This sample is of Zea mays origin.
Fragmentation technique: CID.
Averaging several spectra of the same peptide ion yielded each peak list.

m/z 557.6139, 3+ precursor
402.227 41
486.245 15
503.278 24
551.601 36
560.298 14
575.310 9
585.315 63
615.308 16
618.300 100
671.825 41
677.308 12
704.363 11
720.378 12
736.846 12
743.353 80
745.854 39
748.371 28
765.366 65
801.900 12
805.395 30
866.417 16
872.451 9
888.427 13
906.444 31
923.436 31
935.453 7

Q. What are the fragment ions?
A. 402.227 = y4 | 503.278 = y5 +T | 618.300 = y6 +D | 765.366 = y7 +F | 866.417 = y8 +T | 923.436 = y9 +G | 486.245 = b4 | 585.315 = b5 +V | 748.371 = b6 +Y | 805.395 = b7 +G | 906.444 = b8 +T | 888.427 = b8-H2O | 720.378 = a6 | 551.601 = prec-H2O+++

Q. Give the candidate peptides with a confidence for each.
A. KLDEVYGTFDTPSAK 0.99

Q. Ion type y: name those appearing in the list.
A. y4, y5, y6, y7, y8 and y9.

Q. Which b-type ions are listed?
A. b4, b5, b6, b7 and b8.